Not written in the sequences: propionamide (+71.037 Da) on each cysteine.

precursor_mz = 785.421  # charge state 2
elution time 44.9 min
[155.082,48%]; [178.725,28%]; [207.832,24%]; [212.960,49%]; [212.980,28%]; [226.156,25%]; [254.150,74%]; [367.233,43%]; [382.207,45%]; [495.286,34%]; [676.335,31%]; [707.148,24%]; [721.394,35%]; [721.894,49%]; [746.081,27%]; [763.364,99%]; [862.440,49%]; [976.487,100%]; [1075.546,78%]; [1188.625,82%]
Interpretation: GAPGVIVNVSSQASQR
Estimated probability: 90%
Molecular formula: C65H112N22O23; Share of listed intensity explained: 79%; Bond coverage: 7 of 15; Source protein: L-xylulose reductase (DCXR, Q1JP75); Residues: 126-141; Species: Bos taurus; Neutral mass: 1568.827 Da; Residues the ladder does not order: G1-A2, P3-V5, S11-R16
Ion assignments: 155.082 [internal PG], 254.150 [internal PGV], 367.233 [internal PGVI], 382.207 [b_5], 495.286 [b_6], 676.335 [y_6], 721.394 [y_14^2], 721.894 [y_14^2+i], 763.364 [y_7], 862.440 [y_8], 976.487 [y_9], 1075.546 [y_10], 1188.625 [y_11]

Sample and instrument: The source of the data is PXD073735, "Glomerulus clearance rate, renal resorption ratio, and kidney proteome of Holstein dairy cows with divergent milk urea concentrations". The sample derives from Bos taurus. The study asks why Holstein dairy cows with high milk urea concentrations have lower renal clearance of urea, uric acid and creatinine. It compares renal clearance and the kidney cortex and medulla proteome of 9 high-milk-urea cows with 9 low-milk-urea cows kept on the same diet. Recorded for this sample: strain: German Holstein; material: kidney cortex and medulla; medium: total mixed ration, 15% crude protein. Digest: trypsin. The peptides were measured on Q Exactive HF.